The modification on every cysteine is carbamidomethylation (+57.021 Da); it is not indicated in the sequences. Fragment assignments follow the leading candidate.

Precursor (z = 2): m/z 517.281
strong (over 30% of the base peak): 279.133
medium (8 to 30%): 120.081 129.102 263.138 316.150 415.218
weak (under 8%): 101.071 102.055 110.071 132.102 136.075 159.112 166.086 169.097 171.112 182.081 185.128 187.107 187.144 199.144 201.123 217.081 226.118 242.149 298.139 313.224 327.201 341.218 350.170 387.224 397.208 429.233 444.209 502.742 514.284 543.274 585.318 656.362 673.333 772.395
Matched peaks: {"102.055": "E immonium", "136.075": "Y immonium", "159.112": "a2", "169.097": "b2-H2O", "171.112": "internal-IG", "182.081": "y1", "187.107": "b2", "199.144": "internal-VV", "217.081": "internal-SE", "226.118": "internal-GAP", "242.149": "internal-IGA", "279.133": "y2", "298.139": "b3-H2O", "316.150": "b3", "341.218": "internal-VIGA", "350.170": "y3", "387.224": "a4", "397.208": "b4-H2O", "415.218": "b4", "514.284": "b5"}
Match: VSEVVIGAPY
Reliability: 99%
Share of listed intensity explained: 72%
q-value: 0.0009
Protein match: Ethanolamine-phosphate cytidylyltransferase (PCYT2, Q99447)
Taxon: Homo sapiens
Measured neutral mass: 1032.547 Da

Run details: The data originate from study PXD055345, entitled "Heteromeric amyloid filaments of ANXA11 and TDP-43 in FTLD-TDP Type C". Species: Homo sapiens. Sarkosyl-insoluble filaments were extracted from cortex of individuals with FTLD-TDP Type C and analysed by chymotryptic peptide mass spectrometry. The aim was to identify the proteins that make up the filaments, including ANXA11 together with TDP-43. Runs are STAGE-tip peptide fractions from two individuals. Sample conditions: material: prefrontal cortex, sarkosyl-insoluble filament extract; clinical group: FTLD-TDP type C; extract: sarkosyl-insoluble, chymotrypsin digest; fraction: 2. Peptides were produced with chymotrypsin as the protease. Acquired on Q Exactive Plus with HCD.